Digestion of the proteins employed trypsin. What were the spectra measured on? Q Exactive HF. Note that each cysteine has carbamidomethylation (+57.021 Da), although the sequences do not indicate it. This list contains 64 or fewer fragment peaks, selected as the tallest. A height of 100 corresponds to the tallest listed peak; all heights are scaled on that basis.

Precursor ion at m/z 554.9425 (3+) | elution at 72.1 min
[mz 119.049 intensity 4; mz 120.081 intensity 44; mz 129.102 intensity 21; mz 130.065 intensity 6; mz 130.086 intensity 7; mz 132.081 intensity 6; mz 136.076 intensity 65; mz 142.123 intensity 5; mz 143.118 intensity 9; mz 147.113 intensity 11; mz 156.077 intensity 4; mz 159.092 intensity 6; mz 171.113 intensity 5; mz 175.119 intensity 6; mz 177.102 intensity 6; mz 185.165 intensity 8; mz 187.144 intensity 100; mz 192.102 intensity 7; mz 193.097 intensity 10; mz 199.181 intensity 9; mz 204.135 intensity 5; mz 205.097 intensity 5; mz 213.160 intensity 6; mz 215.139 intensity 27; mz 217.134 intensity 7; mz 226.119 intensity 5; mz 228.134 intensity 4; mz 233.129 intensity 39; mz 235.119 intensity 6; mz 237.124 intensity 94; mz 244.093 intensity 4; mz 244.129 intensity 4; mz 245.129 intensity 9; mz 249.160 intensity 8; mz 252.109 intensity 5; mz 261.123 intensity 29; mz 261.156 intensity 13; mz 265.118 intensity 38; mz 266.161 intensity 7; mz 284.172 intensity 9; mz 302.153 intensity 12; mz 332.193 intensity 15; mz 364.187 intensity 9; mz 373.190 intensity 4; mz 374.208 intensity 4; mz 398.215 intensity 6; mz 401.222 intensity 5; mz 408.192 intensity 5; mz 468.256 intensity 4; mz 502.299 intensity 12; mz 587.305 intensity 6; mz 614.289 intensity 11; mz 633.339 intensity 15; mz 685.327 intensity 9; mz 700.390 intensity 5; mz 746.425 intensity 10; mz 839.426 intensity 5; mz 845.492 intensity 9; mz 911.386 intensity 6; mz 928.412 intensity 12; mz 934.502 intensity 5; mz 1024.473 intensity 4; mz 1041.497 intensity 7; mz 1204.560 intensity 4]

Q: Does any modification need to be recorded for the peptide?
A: No, none to report.

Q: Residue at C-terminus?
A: Lysine, K.

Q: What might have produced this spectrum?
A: TLFPYINEASENHK (99%)

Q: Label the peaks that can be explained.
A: 147.113 is y1, 284.172 is y2, 398.215 is y3, 614.289 is y5, 685.327 is y6, 928.412 is y8, 1041.497 is y9, 1204.560 is y10, 215.139 is b2, 129.102 is y1-H2O, 130.086 is y1-NH3, 266.161 is y2-H2O, 911.386 is y8-NH3, 1024.473 is y9-NH3, 187.144 is a2, 374.208 is int. PYI, 408.192 is int. FPY, 120.081 is imm(F), 136.076 is imm(Y)
Another precursor seems to contribute: TYVIMGIANK (2+, m/z 555.31): 261.156 is y2, 265.118 is b2, 332.193 is y3, 364.187 is b3, 502.299 is y5, 633.339 is y6, 746.425 is y7, 845.492 is y8